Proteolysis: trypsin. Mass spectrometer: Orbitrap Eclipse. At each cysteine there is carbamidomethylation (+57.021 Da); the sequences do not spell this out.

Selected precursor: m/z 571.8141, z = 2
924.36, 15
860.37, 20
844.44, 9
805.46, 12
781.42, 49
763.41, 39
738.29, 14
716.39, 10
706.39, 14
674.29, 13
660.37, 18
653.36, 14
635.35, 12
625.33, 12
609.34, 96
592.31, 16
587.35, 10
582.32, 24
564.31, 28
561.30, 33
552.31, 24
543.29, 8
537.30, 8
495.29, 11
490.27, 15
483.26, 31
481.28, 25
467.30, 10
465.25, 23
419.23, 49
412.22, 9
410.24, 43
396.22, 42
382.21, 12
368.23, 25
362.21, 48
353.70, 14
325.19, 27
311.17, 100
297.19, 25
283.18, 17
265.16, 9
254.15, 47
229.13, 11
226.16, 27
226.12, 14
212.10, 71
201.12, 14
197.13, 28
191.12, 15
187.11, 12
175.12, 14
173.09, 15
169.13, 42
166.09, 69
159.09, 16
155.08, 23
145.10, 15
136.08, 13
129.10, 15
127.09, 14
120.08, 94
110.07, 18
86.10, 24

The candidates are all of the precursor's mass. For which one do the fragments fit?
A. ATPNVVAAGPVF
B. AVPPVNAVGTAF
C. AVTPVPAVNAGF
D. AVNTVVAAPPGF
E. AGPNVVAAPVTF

A
b and y ions that find a matching peak: 12 for A, 2 for B, 1 for C, 1 for D and 3 for E.

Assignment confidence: 0.99
Peaks accounted for: y(1) +F (166.09) | y(2) +V (265.16) | y(3) +P (362.21) | y(4) +G (419.23) | y(5) +A (490.27) | y(6) +A (561.30) | y(7) +V (660.37) | b(2) +AT (173.09) | b(5) +PNV (483.26) | b(6) +V (582.32) | b(7) +A (653.36) | b(9) +AG (781.42) | b(2)-H2O (155.08) | b(5)-H2O (465.25) | b(6)-H2O (564.31) | b(7)-H2O (635.35) | b(8)-H2O (706.39) | b(9)-H2O (763.41) | a(2) (145.10) | AGP internal (226.12) | GPV internal (254.15) | PNV internal (311.17) | AGPV internal (325.19) | PNVV internal (410.24) | TPNV internal (412.22) | PNVVA internal (481.28) | PNVVAA internal (552.31) | immonium F (120.08)